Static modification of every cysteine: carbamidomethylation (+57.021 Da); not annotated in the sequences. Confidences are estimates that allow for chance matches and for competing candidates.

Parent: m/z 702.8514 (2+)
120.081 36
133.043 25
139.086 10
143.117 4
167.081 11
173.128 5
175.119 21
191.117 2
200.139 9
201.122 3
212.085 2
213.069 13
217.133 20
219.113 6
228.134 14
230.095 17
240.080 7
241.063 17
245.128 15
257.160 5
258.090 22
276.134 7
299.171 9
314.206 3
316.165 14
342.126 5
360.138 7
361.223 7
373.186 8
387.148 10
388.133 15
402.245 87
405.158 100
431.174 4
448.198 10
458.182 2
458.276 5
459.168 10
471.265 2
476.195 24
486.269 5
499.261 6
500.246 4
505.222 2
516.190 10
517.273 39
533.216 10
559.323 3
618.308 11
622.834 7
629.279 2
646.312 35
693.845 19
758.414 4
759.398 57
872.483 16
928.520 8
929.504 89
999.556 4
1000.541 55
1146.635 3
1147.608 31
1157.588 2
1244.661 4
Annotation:
- 405.158: b3
- 929.504: y9
- 402.245: y4
- 1000.541: y10
- 517.273: y5
- 120.081: Imm-F
- 1147.608: y11
- 133.043: a1
- 476.195: b4
- 258.090: b2
- 175.119: y1
- 217.133: int. PF-CO
- 693.845: prec-H2O^2+
- 230.095: a2
- 872.483: y8
- 245.128: int. PF
- 228.134: int. GAV
- 316.165: int. PFA
- 387.148: b3-H2O
- 533.216: b5
- 448.198: a4
- 373.186: int. PFAG
- 622.834: y12^2+
- 240.080: b2-H2O
- 276.134: int. FAG
- 219.113: int. FA
- 486.269: int. PFAGI
- 257.160: y2-NH3
- 500.246: y5-NH3
- 1244.661: y12
- 458.182: b4-H2O
- 191.117: int. FA-CO
- 505.222: a5
Match: CPFAGILEN(deam)GAVR
Confidence in the match: 99%
Other possibilities: nothing close
Theoretical neutral mass: 1403.6867 Da
Precursor error: +1.1 ppm
Bond coverage: 8 of 12
Protein match: Beta-2-glycoprotein 1 (APOH, P02749)
Precursor neutral mass: 1403.688 Da

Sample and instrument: The sample was prepared from Homo sapiens. Experimental condition: material: urine; clinical group: healthy; extract: protein fraction (ultrafiltration retentate, digested); fraction: fraction 3-5; method: LC-MS/MS, Q Exactive. Fragmented by HCD.